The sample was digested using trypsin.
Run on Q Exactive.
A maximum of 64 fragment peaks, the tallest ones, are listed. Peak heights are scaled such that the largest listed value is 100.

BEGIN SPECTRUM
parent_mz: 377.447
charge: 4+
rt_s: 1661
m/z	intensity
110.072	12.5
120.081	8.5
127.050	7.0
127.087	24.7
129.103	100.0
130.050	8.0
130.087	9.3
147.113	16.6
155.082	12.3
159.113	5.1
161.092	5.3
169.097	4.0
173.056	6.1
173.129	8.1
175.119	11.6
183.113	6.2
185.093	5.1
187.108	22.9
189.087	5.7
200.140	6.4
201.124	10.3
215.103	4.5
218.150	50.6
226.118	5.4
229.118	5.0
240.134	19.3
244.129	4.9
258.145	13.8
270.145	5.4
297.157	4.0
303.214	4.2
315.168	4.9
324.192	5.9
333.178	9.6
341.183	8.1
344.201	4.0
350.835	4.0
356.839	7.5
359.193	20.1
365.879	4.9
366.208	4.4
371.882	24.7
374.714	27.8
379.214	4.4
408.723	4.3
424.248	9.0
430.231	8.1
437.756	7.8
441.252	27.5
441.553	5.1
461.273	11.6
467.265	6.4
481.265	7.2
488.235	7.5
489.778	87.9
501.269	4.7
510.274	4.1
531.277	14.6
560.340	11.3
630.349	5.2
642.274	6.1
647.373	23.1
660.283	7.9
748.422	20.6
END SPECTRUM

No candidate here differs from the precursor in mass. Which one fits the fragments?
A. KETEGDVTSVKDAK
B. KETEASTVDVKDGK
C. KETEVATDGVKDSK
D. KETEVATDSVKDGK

A, KETEGDVTSVKDAK. b and y ions matched to peaks: 15 for A, 5 for B, 5 for C and 5 for D.

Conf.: 0.99
Matched peaks: 129.103 [y1-H2O], 130.087 [y1-NH3], 147.113 [y1], 200.140 [y2-H2O], 201.124 [y2-NH3], 218.150 [y2], 240.134 [b2-H2O], 258.145 [b2], 315.168 [y3-H2O], 324.192 [y6^2], 333.178 [y3], 341.183 [b3-H2O], 359.193 [b3], 374.714 [y7^2], 424.248 [y8^2], 430.231 [internal-SVKD], 461.273 [y4], 488.235 [b4], 501.269 [y10-H2O^2], 510.274 [y10^2], 560.340 [y5], 630.349 [y6-NH3], 642.274 [b6-H2O], 647.373 [y6], 660.283 [b6], 748.422 [y7]